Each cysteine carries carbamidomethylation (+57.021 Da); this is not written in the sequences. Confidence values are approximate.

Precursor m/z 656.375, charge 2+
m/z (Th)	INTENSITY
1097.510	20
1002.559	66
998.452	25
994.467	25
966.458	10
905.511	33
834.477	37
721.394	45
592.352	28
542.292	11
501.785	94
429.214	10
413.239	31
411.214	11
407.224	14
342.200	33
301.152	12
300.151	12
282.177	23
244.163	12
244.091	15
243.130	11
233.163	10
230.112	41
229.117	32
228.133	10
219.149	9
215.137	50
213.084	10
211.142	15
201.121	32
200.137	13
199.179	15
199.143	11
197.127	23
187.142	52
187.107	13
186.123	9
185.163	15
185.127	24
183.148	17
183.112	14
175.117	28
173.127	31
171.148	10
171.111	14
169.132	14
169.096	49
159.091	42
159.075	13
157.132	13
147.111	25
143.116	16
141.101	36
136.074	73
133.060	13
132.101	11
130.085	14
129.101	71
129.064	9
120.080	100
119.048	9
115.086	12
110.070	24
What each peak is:
m/z 147.111: y1 +K
m/z 592.352: y5
m/z 721.394: y6 +E
m/z 834.477: y7 +L
m/z 905.511: y8 +A
m/z 1002.559: y9 +P
m/z 501.785: y9++
m/z 407.224: b4
m/z 129.101: y1-H2O
m/z 130.085: y1-NH3
m/z 183.112: a2
m/z 282.177: a3
m/z 120.080: immonium F
Top candidate: (pyro)-QVVPALEAAFRK
Estimated probability: 0.99
PTMs: cyclisation to pyroglutamate on the N-terminus | Elemental formula: C61H98N16O16 | Calculated monoisotopic mass: 1310.7347 Da | Intensity explained: 35% | Neutral mass: 1310.735 Da | Order not shown by the fragments: Q1-V3, A8-R11

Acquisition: Sample conditions: organism: human gut metagenome; material: feces (ex vivo cultured gut microbiota). Protease for the digest: trypsin. Fragment spectra were generated by HCD and measured on Orbitrap Exploris 480.